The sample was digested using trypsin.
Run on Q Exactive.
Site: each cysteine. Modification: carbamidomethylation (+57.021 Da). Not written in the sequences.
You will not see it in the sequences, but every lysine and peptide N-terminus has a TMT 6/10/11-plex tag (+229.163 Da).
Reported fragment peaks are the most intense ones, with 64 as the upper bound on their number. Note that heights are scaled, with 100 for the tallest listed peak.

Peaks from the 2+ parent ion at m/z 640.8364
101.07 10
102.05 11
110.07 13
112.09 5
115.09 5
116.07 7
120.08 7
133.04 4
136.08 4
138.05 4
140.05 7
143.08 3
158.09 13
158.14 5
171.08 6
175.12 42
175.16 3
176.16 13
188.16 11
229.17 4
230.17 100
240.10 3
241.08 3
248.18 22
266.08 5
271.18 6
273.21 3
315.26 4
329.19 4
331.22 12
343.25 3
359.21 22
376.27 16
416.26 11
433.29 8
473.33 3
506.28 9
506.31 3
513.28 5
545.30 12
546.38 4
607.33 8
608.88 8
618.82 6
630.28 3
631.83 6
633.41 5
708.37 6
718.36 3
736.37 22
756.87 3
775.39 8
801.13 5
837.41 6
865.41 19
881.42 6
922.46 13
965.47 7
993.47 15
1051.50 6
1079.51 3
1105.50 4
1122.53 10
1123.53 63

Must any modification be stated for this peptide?
No, none.

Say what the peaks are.
imm(Q) at 101.07 | imm(E) at 102.05 | imm(R-NH3) at 112.09 | imm(F) at 120.08 | y1-NH3 at 158.09 | y1 at 175.12 | cleaved tag at 230.17 | y2-NH3 at 271.18 | a1 at 331.22 | b1 at 359.21 | y3 at 416.26 | b2 at 506.28 | y4 at 545.30 | b3 at 607.33 | precursor-H2O²⁺ at 631.83 | a4 at 708.37 | b4-H2O at 718.36 | b4 at 736.37 | y6 at 775.39 | a5 at 837.41 | b5 at 865.41 | y7 at 922.46 | a6 at 965.47 | b6 at 993.47

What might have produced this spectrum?
EFTEEQLR
Confidence in the match: confident, 99%

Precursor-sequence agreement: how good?
Theory gives m/z 640.8378; the error is then -2.2 ppm.

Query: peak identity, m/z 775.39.
m/z 775.39 is y6: the last 6 residues (TEEQLR), charge 1+.

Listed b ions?
b1, b2, b3, b4, b5 and b6.